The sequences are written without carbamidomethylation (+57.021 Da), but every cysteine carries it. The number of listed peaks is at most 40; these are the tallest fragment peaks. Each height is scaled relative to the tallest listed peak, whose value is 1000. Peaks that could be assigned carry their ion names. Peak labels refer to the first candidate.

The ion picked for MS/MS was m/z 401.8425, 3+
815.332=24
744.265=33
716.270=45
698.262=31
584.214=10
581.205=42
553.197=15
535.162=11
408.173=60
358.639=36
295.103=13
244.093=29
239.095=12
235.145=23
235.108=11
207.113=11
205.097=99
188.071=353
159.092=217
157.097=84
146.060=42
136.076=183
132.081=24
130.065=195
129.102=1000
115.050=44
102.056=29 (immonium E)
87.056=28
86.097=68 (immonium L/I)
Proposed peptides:
1. TDGDLDPEGER, probability 60%
Observed mass: 1202.506 Da

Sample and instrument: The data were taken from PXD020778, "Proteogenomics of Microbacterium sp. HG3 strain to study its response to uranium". Organism of origin: Microbacterium sp. The sample: strain: HG3. Proteins were proteolysed with trypsin. Instrument | Q Exactive HF.